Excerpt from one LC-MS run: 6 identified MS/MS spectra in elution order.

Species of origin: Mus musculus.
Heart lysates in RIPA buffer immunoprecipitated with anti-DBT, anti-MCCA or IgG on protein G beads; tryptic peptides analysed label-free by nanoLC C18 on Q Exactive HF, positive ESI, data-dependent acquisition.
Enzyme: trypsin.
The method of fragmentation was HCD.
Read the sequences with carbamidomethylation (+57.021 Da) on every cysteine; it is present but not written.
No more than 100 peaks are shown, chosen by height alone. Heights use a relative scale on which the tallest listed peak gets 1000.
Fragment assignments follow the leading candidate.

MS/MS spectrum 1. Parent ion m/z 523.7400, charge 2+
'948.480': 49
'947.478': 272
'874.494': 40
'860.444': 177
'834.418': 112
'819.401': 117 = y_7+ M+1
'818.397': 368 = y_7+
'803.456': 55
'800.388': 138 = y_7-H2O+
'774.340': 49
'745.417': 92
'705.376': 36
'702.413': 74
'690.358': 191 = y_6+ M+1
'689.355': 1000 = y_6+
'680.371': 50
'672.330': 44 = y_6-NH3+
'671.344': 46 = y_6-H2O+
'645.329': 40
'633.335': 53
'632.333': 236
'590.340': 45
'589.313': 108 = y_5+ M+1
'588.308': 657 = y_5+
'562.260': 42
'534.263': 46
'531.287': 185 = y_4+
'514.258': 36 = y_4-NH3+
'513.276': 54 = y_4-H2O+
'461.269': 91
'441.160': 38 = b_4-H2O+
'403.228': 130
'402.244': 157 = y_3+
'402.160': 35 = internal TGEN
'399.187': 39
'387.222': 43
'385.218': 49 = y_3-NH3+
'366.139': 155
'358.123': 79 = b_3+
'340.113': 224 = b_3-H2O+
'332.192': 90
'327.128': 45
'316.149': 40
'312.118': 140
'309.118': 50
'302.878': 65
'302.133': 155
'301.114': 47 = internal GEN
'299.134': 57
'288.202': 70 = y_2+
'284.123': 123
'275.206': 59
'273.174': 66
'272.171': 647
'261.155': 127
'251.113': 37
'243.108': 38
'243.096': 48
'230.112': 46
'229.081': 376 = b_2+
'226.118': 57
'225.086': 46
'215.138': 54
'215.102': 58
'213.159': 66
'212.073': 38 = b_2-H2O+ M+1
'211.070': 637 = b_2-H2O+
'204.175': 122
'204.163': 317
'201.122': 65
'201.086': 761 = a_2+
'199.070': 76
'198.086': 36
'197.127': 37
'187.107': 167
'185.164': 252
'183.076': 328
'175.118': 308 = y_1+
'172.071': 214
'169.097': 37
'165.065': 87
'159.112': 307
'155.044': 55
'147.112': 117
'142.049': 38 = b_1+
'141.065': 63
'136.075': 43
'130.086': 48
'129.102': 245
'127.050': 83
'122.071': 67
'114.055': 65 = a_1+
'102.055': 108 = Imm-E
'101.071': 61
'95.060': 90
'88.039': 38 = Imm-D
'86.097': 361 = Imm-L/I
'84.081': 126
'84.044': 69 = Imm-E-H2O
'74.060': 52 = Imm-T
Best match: [Delta:H(2)C(2)]-DSETGENIR, 0.90

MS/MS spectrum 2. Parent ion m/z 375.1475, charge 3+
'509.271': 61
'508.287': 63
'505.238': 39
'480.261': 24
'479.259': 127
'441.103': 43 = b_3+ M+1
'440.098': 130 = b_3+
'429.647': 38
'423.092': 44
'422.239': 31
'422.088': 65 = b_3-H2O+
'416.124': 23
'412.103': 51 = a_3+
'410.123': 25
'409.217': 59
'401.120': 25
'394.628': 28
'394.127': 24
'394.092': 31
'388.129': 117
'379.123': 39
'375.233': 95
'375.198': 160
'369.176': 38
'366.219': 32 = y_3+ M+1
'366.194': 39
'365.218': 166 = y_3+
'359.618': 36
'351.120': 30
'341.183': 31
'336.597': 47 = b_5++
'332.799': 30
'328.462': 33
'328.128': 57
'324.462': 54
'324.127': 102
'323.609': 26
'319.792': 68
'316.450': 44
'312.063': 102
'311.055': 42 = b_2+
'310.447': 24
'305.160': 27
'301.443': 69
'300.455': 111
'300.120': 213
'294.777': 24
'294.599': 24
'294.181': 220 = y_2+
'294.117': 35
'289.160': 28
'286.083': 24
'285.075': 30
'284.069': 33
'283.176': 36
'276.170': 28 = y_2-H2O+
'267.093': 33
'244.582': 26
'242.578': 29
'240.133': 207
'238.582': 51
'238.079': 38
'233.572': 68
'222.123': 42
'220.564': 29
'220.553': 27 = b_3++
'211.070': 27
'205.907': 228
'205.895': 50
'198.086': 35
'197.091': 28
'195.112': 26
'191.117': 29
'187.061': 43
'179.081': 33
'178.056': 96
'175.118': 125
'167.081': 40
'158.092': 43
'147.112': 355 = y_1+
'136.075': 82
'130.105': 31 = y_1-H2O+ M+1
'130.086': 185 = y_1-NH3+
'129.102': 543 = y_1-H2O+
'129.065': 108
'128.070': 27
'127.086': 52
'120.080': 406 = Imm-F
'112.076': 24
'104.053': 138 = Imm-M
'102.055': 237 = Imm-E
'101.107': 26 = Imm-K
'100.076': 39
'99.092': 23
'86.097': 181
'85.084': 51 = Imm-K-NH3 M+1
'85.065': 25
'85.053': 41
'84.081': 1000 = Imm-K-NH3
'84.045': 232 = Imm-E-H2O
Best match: EKEMTSAFK plus an iron(III) ion in place of three protons (+52.911 Da), site not determined, 0.90

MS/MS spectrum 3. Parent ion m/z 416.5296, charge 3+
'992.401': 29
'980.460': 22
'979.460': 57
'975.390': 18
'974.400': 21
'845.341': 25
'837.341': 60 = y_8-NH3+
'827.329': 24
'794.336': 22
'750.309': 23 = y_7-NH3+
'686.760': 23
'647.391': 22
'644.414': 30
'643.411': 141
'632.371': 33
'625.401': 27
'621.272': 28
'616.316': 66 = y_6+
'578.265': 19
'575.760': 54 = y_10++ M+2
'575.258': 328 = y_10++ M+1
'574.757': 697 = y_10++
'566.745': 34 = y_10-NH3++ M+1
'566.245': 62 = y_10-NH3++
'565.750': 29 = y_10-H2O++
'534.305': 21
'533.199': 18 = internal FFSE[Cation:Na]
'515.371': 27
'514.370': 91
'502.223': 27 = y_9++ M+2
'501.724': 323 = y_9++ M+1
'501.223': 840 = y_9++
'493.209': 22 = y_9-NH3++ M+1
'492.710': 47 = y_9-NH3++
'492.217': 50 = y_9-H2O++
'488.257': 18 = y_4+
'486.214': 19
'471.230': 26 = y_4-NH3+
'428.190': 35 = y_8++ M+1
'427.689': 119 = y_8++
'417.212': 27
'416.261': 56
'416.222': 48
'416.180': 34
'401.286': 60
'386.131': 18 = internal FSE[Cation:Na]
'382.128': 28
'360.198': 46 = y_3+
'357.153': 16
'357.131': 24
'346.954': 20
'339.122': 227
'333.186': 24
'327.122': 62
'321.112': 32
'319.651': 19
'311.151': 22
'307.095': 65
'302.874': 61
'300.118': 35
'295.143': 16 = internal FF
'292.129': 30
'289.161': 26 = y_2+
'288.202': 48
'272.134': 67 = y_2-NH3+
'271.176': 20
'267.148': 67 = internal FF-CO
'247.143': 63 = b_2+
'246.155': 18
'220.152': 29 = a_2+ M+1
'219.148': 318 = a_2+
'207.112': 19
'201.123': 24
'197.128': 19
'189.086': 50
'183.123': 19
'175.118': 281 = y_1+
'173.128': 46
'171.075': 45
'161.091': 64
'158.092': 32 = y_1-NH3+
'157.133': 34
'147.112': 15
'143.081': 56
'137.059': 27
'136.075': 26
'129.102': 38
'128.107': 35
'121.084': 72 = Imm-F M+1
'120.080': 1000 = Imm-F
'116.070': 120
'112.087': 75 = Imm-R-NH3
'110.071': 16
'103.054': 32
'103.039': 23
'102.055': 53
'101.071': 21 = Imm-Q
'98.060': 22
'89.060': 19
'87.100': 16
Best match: VFFSEGAQANR and a sodium ion in place of a proton (+21.982 Da), position not fixed by the fragments, 0.90

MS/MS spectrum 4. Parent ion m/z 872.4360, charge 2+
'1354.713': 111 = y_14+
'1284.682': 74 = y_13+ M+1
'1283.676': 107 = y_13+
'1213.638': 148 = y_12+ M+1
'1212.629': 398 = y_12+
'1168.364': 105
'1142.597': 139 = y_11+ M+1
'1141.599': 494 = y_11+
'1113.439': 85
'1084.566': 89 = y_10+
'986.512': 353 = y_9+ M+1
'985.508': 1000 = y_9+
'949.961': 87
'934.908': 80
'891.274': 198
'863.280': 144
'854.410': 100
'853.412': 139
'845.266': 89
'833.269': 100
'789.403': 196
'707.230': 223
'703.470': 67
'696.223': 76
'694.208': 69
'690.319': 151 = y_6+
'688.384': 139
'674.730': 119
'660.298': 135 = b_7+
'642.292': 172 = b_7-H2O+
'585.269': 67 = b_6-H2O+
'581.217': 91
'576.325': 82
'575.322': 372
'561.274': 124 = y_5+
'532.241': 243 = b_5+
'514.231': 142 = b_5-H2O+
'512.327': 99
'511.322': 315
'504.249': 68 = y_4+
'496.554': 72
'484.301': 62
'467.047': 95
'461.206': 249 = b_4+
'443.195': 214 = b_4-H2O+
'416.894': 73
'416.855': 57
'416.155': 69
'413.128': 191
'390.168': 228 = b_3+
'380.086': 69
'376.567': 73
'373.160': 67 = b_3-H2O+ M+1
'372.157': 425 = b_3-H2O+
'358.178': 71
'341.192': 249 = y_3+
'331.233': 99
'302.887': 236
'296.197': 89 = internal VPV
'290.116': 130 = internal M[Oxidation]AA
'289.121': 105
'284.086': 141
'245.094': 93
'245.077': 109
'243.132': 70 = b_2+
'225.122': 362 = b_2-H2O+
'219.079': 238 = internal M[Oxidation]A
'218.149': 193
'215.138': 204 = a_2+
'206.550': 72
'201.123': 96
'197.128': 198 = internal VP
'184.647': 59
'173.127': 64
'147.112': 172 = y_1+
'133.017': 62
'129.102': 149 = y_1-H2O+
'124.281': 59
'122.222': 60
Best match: [Acetyl]-SIM[Oxidation]AAAGVPVVEGYHGK, 0.85

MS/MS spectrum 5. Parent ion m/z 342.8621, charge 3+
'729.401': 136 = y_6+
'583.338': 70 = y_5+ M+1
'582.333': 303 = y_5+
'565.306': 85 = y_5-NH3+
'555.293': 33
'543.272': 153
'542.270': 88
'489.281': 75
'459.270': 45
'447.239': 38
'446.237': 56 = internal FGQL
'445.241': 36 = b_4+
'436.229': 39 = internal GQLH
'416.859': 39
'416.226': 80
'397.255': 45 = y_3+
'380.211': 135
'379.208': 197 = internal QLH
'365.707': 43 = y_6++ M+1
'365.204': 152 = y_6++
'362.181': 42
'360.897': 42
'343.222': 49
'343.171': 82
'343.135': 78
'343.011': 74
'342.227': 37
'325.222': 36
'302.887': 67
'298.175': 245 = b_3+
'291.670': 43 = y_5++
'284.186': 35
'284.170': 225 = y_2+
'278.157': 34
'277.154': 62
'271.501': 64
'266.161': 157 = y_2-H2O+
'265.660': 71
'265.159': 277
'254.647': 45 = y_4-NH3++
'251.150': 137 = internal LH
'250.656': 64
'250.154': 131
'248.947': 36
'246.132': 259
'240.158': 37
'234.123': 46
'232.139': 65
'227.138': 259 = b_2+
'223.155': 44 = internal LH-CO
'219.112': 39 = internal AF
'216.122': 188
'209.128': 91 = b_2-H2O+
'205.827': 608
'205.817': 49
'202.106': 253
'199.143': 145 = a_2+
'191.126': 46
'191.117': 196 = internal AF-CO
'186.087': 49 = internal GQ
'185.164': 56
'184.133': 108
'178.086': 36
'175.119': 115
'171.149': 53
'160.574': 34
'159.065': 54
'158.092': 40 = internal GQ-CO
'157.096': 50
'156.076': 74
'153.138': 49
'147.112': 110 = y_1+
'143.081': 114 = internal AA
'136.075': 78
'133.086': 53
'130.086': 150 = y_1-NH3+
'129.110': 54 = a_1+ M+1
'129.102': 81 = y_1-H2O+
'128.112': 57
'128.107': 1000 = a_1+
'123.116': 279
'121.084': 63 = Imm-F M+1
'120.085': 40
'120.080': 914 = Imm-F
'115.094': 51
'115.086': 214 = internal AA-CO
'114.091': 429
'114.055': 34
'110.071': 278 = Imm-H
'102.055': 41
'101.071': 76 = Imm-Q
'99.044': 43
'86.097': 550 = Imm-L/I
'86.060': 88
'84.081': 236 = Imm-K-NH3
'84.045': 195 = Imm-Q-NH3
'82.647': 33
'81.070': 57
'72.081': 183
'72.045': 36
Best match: [Acetyl]-LAAFGQLHK, 0.85

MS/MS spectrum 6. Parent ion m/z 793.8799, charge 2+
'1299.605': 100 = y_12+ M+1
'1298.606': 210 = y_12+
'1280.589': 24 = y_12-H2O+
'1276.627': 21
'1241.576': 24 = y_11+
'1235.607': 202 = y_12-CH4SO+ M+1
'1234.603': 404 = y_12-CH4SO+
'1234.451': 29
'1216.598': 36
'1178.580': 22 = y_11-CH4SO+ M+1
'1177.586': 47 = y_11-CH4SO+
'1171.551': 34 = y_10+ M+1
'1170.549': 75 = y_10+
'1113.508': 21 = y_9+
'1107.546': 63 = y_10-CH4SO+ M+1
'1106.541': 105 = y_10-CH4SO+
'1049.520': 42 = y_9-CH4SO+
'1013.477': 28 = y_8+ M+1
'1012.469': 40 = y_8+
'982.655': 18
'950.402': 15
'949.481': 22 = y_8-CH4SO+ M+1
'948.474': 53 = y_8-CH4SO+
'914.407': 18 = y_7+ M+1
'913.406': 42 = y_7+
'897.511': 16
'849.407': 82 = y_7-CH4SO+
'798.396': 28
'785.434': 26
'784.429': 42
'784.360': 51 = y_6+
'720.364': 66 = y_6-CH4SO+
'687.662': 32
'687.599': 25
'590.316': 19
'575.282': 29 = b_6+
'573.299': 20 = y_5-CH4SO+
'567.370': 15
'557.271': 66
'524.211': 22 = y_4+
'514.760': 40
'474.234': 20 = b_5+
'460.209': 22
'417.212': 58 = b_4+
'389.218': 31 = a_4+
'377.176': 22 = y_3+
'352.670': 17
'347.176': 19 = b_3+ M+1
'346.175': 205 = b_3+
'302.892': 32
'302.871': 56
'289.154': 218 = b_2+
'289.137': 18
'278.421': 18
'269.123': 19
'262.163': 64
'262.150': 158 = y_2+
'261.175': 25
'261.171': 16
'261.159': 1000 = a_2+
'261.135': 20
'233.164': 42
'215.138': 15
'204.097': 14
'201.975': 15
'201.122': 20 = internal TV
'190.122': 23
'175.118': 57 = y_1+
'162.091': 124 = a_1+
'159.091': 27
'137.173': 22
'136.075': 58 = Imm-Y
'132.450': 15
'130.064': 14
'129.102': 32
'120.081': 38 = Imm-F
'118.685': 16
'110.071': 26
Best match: [Delta:H(2)C(2)]-YVGAGTVEFIM[Oxidation]DSR, 0.85